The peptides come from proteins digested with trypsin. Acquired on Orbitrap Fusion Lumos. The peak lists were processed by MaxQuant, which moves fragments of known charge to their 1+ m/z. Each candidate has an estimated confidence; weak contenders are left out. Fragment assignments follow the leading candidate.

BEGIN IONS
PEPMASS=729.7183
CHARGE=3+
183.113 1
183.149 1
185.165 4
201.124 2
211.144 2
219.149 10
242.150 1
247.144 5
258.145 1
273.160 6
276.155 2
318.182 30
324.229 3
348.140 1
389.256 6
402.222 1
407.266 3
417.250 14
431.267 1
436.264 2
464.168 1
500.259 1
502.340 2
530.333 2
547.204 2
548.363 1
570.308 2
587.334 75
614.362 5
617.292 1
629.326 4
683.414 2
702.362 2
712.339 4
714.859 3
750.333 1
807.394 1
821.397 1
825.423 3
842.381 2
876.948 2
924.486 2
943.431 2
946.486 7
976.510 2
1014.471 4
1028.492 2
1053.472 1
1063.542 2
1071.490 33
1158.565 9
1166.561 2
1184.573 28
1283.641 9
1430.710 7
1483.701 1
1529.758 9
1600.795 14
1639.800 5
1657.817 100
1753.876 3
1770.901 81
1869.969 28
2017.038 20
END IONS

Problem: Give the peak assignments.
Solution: 587.334 -> y5, 702.362 -> y6, 946.486 -> y8, 1158.565 -> y10, 714.859 -> y12²⁺, 1529.758 -> y13, 1657.817 -> y15, 1770.901 -> y16, 1869.969 -> y17, 2017.038 -> y18, 318.182 -> b3, 417.250 -> b4, 530.333 -> b5, 402.222 -> y3-NH3, 570.308 -> y5-NH3, 1639.800 -> y15-H2O, 1753.876 -> y16-NH3, 876.948 -> y16-H2O²⁺, 389.256 -> a4, 502.340 -> a5, 219.149 -> int. FV-CO, 242.150 -> int. IGA, 247.144 -> int. FV

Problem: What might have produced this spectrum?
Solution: GIFVIGATNRPDMIDPAMLR (99%)

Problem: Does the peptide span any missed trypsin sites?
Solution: No.

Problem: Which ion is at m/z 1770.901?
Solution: m/z 1770.901 is y16: the last 16 residues (IGATNRPDMIDPAMLR), charge 1+.